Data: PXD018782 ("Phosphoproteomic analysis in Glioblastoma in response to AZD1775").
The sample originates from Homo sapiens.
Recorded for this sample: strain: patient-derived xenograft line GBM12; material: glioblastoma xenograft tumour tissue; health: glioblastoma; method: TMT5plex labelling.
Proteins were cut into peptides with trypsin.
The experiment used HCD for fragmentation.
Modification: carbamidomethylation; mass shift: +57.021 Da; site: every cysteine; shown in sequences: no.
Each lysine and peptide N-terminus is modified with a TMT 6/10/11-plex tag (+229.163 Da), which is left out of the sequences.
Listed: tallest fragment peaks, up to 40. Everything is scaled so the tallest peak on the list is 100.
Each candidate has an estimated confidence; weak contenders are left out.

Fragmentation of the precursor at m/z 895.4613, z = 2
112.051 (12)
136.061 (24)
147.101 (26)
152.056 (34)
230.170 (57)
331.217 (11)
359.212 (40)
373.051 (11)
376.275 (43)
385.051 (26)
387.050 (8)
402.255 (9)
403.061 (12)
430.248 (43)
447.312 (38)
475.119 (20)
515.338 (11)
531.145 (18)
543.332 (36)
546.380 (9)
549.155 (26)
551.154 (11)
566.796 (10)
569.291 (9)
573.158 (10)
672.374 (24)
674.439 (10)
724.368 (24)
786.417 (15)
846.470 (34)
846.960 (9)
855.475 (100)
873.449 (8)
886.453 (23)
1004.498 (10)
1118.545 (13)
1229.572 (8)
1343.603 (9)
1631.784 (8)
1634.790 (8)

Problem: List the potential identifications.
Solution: ENSVDVY(ph)QVAK
Probability: 99%

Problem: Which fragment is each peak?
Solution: y(1) at 376.275; y(2) at 447.312; y(3) at 546.380; y(4) at 674.439; b(1) at 359.212; b(6) at 873.449; b(9) at 1343.603; a(1) at 331.217; prec-H3PO4++ at 846.470; prec-H2O++ at 886.453; tag ion at 230.170

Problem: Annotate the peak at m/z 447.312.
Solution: m/z 447.312 represents y(2), namely the last 2 residues (AK), charge 1+.

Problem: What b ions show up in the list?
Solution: b1, b6 and b9.